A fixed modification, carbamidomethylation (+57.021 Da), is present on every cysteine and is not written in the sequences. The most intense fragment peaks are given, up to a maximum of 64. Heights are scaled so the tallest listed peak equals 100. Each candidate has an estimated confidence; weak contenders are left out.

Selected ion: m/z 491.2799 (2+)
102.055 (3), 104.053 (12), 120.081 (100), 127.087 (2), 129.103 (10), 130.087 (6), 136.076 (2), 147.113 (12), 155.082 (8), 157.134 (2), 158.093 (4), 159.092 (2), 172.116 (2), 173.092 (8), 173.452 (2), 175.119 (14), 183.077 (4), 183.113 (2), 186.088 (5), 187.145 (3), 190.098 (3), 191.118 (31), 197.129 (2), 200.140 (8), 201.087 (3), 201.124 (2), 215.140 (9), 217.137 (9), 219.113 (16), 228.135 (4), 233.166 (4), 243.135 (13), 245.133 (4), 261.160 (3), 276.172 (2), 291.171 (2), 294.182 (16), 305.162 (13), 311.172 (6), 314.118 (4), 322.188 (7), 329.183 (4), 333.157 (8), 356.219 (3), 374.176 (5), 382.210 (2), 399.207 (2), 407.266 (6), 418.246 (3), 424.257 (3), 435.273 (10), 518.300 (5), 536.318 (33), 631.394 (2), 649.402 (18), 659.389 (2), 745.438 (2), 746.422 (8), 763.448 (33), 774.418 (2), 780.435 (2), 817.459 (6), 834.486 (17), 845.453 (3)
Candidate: FANLTIFR (99%)
Mods: none
Formula: C47H72N12O11
Calculated mass: 980.5444 Da
Protein: Alpha-2-macroglobulin family protein (HMPREF0397_0223, D5RAI8)
Taxon: Fusobacterium nucleatum
Precursor neutral mass: 980.545 Da
Order taken from the database: none
Ions assigned:
102.055 3 ?
104.053 12 ?
120.081 100 imm. F
127.087 2 ?
129.103 10 ?
130.087 6 ?
136.076 2 ?
147.113 12 ?
155.082 8 ?
157.134 2 ?
158.093 4 y(1)-NH3
159.092 2 ?
172.116 2 ?
173.092 8 ?
173.452 2 ?
175.119 14 y(1)
183.077 4 ?
183.113 2 ?
186.088 5 int(AN)
187.145 3 int(LT-CO)
190.098 3 ?
191.118 31 a(2)
197.129 2 int(LT-H2O)
200.140 8 int(NL-CO)
201.087 3 ?
201.124 2 ?
215.140 9 int(LT)
217.137 9 ?
219.113 16 b(2)
228.135 4 int(NL)
233.166 4 int(IF-CO)
243.135 13 ?
245.133 4 ?
261.160 3 int(IF)
276.172 2 ?
291.171 2 ?
294.182 16 ?
305.162 13 a(3)
311.172 6 int(NLT-H2O)
314.118 4 ?
322.188 7 y(2)
329.183 4 int(NLT)
333.157 8 b(3)
356.219 3 ?
374.176 5 ?
382.210 2 ?
399.207 2 ?
407.266 6 ?
418.246 3 y(3)-NH3
424.257 3 ?
435.273 10 y(3)
518.300 5 ?
536.318 33 y(4)
631.394 2 y(5)-H2O
649.402 18 y(5)
659.389 2 ?
745.438 2 y(6)-H2O
746.422 8 y(6)-NH3
763.448 33 y(6)
774.418 2 ?
780.435 2 ?
817.459 6 y(7)-NH3
834.486 17 y(7)
845.453 3 ?

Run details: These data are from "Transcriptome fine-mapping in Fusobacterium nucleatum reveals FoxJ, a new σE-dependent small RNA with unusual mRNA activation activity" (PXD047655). The sample under study is from Fusobacterium nucleatum subsp. nucleatum ATCC 23726. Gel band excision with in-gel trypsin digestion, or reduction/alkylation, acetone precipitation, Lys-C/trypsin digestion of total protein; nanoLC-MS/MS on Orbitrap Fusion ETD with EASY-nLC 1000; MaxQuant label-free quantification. Digestion enzyme: trypsin. The measurements used Orbitrap Fusion as the mass spectrometer and HCD for fragmentation.